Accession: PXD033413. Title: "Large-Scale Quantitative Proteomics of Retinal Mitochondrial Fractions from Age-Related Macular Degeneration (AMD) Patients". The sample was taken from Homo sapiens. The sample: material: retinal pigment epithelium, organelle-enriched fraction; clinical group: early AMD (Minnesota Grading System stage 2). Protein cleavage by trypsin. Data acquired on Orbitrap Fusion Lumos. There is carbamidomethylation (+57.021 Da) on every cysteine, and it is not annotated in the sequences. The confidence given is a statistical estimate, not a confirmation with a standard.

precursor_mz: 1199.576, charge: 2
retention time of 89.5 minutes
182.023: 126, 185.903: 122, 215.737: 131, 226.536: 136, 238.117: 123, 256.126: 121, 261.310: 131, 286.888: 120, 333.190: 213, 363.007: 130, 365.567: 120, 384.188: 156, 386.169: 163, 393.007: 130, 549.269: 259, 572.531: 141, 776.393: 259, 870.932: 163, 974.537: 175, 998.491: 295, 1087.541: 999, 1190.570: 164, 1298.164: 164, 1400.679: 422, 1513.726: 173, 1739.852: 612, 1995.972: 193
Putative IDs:
- QSSTPSAPELGQQPDVNISEWK, good
Modified residues: none; Elemental formula: C103H160N28O38; Monoisotopic mass: 2397.1448 Da; Explained intensity: 57%; Bonds covered: 6 of 21; Protein: Phosphorylase b kinase regulatory subunit beta (PHKB, Q93100); Position in protein: 699-720; Precursor neutral mass: 2397.137 Da; Order not shown by the fragments: Q1-A7, P8-L10, G11-Q13, P14-V16, N17-I18, S19-E20, W21-K22
Annotated peaks:
333.190,y2
386.169,b4-H2O
549.269,y4
776.393,y6
998.491,b10
1087.541,y9
1190.570,precursor-H2O++
1400.679,y12
1739.852,y15